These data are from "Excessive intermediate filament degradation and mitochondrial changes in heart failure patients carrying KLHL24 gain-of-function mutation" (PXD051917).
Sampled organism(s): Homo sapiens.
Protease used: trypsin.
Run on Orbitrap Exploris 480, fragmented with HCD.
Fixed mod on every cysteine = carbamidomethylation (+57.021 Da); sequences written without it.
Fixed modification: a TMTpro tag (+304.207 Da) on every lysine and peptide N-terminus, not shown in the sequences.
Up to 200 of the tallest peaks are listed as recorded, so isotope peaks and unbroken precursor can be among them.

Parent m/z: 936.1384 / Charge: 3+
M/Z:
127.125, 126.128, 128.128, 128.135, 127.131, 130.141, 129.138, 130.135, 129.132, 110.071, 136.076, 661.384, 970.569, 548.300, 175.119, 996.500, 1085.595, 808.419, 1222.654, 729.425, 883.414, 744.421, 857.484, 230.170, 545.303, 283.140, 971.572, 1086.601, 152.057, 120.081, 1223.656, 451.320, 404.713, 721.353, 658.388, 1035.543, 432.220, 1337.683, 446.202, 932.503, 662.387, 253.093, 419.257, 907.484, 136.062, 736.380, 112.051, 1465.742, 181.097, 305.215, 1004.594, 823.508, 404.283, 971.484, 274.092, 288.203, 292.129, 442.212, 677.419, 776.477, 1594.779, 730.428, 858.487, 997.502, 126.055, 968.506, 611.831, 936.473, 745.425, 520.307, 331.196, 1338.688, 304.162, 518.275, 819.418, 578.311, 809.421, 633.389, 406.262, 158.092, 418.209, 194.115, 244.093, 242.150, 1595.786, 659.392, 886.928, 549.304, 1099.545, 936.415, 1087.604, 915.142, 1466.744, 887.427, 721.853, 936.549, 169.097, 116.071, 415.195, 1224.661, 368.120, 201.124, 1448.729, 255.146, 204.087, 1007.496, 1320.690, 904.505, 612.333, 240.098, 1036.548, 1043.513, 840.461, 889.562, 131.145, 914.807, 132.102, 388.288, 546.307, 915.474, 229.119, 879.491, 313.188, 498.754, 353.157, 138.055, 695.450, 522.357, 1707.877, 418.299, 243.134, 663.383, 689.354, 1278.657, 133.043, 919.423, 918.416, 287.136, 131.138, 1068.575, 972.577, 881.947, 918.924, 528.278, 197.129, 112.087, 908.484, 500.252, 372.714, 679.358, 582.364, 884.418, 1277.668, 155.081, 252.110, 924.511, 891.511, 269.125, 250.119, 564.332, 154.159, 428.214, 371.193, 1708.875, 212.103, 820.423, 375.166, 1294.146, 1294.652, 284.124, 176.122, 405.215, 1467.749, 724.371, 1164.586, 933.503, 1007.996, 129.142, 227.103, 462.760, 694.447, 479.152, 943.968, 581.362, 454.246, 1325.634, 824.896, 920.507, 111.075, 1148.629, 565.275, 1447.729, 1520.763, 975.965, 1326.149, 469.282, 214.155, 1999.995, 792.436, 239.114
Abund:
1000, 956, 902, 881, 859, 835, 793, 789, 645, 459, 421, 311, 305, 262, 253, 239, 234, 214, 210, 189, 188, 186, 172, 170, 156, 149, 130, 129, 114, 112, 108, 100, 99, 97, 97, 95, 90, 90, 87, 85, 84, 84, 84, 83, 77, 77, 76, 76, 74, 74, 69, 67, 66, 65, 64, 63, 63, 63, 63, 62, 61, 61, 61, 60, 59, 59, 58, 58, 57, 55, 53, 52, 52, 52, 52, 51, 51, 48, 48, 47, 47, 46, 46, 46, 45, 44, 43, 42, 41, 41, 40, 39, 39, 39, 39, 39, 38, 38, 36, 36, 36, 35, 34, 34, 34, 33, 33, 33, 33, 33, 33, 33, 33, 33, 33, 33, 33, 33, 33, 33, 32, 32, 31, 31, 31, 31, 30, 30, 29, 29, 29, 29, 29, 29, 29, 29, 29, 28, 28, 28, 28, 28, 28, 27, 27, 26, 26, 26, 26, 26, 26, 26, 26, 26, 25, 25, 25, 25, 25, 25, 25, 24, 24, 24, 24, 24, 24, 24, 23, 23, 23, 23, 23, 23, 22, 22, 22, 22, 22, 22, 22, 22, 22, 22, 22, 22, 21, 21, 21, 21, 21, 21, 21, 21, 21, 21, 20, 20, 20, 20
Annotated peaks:
| m/z | ion |
|---|---|
| 175.119 | y1 +R |
| 304.162 | y2 +E |
| 432.220 | y3 +Q |
| 545.303 | y4 +L |
| 658.388 | y5 +I |
| 729.425 | y6 +A |
| 857.484 | y7 +Q |
| 970.569 | y8 +L |
| 1085.595 | y9 +D |
| 1222.654 | y10 +H |
| 611.831 | y10²⁺ |
| 1337.683 | y11 +D |
| 1465.742 | y12 +Q |
| 1594.779 | y13 +E |
| 1707.877 | y14 +L |
| 419.257 | b1 +N |
| 548.300 | b2 +E |
| 661.384 | b3 +L |
| 808.419 | b4 +M(ox) |
| 971.484 | b5 +Y |
| 1099.545 | b6 +Q |
| 158.092 | y1-NH3 |
| 287.136 | y2-NH3 |
| 415.195 | y3-NH3 |
| 528.278 | y4-NH3 |
| 840.461 | y7-NH3 |
| 1068.575 | y9-NH3 |
| 1447.729 | y12-H2O |
| 724.371 | y12-H2O²⁺ |
| 744.421 | b4-CH4SO |
| 907.484 | b5-CH4SO |
| 1035.543 | b6-CH4SO |
| 1148.629 | b7-CH4SO |
| 1277.668 | b8-CH4SO |
| 1520.763 | b10-CH4SO |
| 520.307 | a2 |
| 633.389 | a3 |
| 914.807 | precursor-CH4SO³⁺ |
| 201.124 | internal DL-CO |
| 214.155 | internal QL-CO |
| 229.119 | internal DL |
| 242.150 | internal QL |
| 243.134 | internal EL |
| 244.093 | internal QD |
| 253.093 | internal DH |
| 292.129 | internal YQ |
| 313.188 | internal LQA |
| 368.120 | internal DHD |
| 371.193 | internal QLE |
| 405.215 | internal YQL |
| 428.214 | internal DLQA |
| 110.071 | imm H |
| 112.087 | imm R-NH3 |
| 136.076 | imm Y |
| 305.215 | cleaved tag |
| 126.128 | tag reporter |
| 127.125 | tag reporter |
| 127.131 | tag reporter |
| 128.128 | tag reporter |
| 128.135 | tag reporter |
| 129.132 | tag reporter |
| 129.138 | tag reporter |
| 129.142 | tag reporter |
| 130.135 | tag reporter |
| 130.141 | tag reporter |
| 131.138 | tag reporter |
| 131.145 | tag reporter |
| 111.075 | imm H iso1 |
| 176.122 | y1 iso1 |
| 546.307 | y4 iso1 |
| 549.304 | b2 iso1 |
| 612.333 | y10²⁺ iso1 |
| 659.392 | y5 iso1 |
| 662.387 | b3 iso1 |
| 730.428 | y6 iso1 |
| 745.425 | b4-CH4SO iso1 |
| 809.421 | b4 iso1 |
| 858.487 | y7 iso1 |
| 908.484 | b5-CH4SO iso1 |
| 915.142 | precursor-CH4SO³⁺ iso1 |
| 915.474 | precursor-CH4SO³⁺ iso2 |
| 971.572 | y8 iso1 |
| 972.577 | y8 iso2 |
| 1036.548 | b6-CH4SO iso1 |
| 1086.601 | y9 iso1 |
| 1087.604 | y9 iso2 |
| 1223.656 | y10 iso1 |
| 1224.661 | y10 iso2 |
| 1338.688 | y11 iso1 |
| 1448.729 | y12-H2O iso1 |
| 1466.744 | y12 iso1 |
| 1467.749 | y12 iso2 |
| 1595.786 | y13 iso1 |
| 1708.875 | y14 iso1 |
Rank 1: NELM(ox)YQLEQDHDLQAILQER 99%
Calculated mass: 2805.3928 Da
Intensity explained: 75%
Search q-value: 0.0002
Precursor neutral mass: 2805.393 Da